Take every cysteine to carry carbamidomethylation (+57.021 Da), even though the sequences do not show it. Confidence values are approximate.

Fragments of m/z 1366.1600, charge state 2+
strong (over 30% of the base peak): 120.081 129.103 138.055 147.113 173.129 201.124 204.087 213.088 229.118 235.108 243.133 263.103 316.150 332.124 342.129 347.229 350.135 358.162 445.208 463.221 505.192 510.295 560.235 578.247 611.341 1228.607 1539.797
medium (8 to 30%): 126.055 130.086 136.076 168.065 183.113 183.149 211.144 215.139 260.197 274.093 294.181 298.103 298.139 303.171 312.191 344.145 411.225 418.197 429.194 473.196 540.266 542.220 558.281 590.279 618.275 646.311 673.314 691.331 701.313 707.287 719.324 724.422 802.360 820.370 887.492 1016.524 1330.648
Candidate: DFSLDLEADGQPLTPDEYLTYSLK with an M+1 precursor (very likely)
Modified residues: none
Molecular formula: C123H184N26O44
Calculated mass: 2729.2960 Da
Intensity explained: 79%
Protein match: Guanylate-binding protein 1 (GBP1, P32455)
Residues: 184-207
Taxon: Homo sapiens
Precursor neutral mass: 2730.305 Da (M+1 peak)
Fragment ions: 147.113 (y1), 260.197 (y2), 347.229 (y3), 510.295 (y4), 611.341 (y5), 724.422 (y6), 887.492 (y7), 1016.524 (y8), 1228.607 (y10), 1539.797 (y13), 263.103 (b2), 350.135 (b3), 463.221 (b4), 578.247 (b5), 691.331 (b6), 820.370 (b7), 129.103 (y1-H2O), 130.086 (y1-NH3), 332.124 (b3-H2O), 445.208 (b4-H2O), 560.235 (b5-H2O), 673.314 (b6-H2O), 802.360 (b7-H2O), 235.108 (a2), 173.129 (internal SL-CO), 183.113 (internal SL-H2O), 183.149 (internal PL-CO), 201.124 (internal SL), 211.144 (internal PL), 213.088 (internal PD), 215.139 (internal LT), 229.118 (internal LD), 243.133 (internal LE), 294.181 (internal PLT-H2O), 298.139 (internal SLD-H2O), 312.191 (internal PLT), 316.150 (internal SLD), 342.129 (internal PDE), 358.162 (internal DLE), 505.192 (internal PDEY), 618.275 (internal PDEYL), 719.324 (internal PDEYLT), 120.081 (imm(F)), 136.076 (imm(Y))

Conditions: Sampled organism(s): Homo sapiens. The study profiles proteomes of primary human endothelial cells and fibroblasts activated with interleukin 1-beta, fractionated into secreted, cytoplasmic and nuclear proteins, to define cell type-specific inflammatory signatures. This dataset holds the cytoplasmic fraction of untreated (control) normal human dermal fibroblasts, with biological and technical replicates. Experimental condition: material: primary fibroblasts; treatment: untreated control; extract: cytoplasmic fraction; method: LC-MS/MS data-dependent, Q Exactive, label-free. The enzyme used for digestion was trypsin. Fragmentation: HCD.